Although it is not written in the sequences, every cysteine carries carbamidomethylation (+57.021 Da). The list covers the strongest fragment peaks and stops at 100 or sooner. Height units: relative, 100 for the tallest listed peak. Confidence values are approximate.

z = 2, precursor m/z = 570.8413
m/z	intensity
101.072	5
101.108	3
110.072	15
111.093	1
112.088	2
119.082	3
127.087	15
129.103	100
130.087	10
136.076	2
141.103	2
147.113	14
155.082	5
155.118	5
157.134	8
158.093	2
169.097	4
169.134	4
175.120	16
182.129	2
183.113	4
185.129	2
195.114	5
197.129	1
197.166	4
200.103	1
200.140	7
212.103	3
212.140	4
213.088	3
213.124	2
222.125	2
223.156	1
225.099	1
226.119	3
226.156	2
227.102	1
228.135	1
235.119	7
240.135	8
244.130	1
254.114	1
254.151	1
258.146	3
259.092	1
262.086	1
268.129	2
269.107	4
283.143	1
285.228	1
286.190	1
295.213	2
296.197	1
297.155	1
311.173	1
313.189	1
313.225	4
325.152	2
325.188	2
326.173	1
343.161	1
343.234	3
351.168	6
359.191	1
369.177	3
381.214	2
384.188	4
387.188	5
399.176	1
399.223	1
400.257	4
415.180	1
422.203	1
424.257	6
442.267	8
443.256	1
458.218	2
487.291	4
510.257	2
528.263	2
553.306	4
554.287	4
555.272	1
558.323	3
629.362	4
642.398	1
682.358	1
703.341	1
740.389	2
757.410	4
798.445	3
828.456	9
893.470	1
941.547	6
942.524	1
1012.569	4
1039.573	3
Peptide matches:
1. KAIAQAASGPVK	confident, 99%
Mods: none
Molecular formula: C50H89N15O15
Calculated mass: 1139.6663 Da
Error: +1.6 ppm
Explained intensity: 48%
Cleavages seen: 10 of 11
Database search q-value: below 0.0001
Protein: Ser/Thr protein phosphatase (NCU09861, V5IL20)
Position in protein: 110-121
Stretches of unproven order: P10-V11
Matched peaks:
ion	m/z
y1	147.113
y3	343.234
y4	400.257
y5	487.291
y6	558.323
y7	629.362
y8	757.410
y9	828.456
y10	941.547
y11	1012.569
b2	200.140
b3	313.225
b9	798.445
y1-H2O	129.103
y1-NH3	130.087
y8-NH3	740.389
b2-H2O	182.129
b2-NH3	183.113
b3-H2O	295.213
b3-NH3	296.197
a1	101.108
a3	285.228
int. GPV	254.151
int. IAQ	313.189
imm(Q)	101.072

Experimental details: In terms of species, the sample is from Neurospora crassa. Experimental condition: strain: FGSC 2489; genotype: wild type; medium: Vogel's salts, pre-grown on 2% sucrose; treatment: D-galacturonic acid + L-rhamnose; dose: 1 mM each; time: 2 minute. The peptides result from digestion with trypsin. The spectra were recorded on Q Exactive.